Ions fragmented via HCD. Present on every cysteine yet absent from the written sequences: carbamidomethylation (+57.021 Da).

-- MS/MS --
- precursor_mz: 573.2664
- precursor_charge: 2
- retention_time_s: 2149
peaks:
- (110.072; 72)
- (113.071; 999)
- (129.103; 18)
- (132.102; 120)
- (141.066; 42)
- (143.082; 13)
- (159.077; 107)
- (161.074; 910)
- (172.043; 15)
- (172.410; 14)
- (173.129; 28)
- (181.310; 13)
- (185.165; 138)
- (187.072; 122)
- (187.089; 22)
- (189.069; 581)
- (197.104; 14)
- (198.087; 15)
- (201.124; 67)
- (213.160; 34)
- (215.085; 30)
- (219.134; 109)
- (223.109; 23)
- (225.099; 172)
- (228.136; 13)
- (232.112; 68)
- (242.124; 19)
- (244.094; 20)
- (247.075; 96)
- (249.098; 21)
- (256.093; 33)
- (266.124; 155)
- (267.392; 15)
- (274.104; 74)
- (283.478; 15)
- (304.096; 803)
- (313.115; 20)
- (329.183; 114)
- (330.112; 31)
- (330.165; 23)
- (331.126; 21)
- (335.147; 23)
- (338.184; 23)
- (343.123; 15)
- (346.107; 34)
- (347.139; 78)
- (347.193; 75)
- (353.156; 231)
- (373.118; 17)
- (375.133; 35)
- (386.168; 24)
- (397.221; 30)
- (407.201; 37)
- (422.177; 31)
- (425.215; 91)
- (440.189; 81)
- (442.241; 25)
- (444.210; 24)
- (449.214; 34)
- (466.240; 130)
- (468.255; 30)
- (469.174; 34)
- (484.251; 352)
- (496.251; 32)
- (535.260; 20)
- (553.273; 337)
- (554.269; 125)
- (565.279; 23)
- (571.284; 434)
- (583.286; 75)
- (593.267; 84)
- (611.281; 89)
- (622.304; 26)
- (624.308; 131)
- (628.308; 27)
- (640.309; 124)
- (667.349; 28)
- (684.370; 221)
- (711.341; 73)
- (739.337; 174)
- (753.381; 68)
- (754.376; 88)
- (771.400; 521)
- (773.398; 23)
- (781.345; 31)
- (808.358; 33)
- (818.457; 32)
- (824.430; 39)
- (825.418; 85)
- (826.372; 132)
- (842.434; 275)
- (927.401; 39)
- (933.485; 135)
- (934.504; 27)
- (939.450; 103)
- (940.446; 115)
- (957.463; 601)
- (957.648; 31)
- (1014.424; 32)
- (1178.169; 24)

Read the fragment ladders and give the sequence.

With a charge of 2+, the precursor at m/z 573.2664 amounts to 1144.518 Da as a neutral molecule.

Series: y; read from: C-terminus; start: water plus a proton (19.018):
y1 132.102: +113.084 = L/I
y2 219.134: +87.032 = S
y3 347.193: +128.059 = Q
y4 484.251: +137.058 = H
y5 571.284: +87.033 = S
y6 684.370: +113.086 = L/I
y7 771.400: +87.030 = S
y8 842.434: +71.034 = A
y9 957.463: +115.029 = D
From: last y ion; to: whole peptide (MH+); difference: 188.06 = tentatively G + M, or S + T, order unknown

The b ladder begins at 1.007 (a proton) and is read from the N-terminus:
b2 189.069: +188.062 = tentatively G + M, or S + T, order unknown
b3 304.096: +115.027 = D
b4 375.133: +71.037 = A
b? 927.401: +552.268 = a stretch that the mass alone does not identify
b? 1014.424: +87.023 = S
Gap between the last b ion and the whole peptide (MH+, less water): 113.09 = L/I

Result: (188.062 Da)DASLSHQSL, incomplete where a mass is shown. Read L as L or I.

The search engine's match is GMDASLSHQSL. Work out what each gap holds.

GM weighs 188.062, for the gap of 188.062.
Calculated mass 1144.518 Da; observed 1144.518 Da.

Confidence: firm, 99%
What each peak is:
161.074,a2
304.096,b3
957.463,y9
189.069,b2
771.400,y7
571.284,y5
484.251,y4
553.273,y5-H2O
842.434,y8
353.156,int SHQ
684.370,y6
225.099,int SH
266.124,int HQ
466.240,y4-H2O
187.072,int DA
132.102,y1
940.446,y9-NH3
329.183,y3-H2O
219.134,y2
159.077,int AS
939.450,y9-H2O
247.075,int MD
425.215,int SLSH
754.376,y7-NH3
825.418,y8-NH3
440.189,int SHQS
347.139,a4
347.193,y3
274.104,int DAS
110.072,immonium H
201.124,y2-H2O
141.066,int AS-H2O
927.401,b9
824.430,y8-H2O
375.133,b4
256.093,int DAS-H2O
1014.424,b10
330.165,y3-NH3
338.184,int LSH
335.147,int SHQ-H2O
197.104,int SH-CO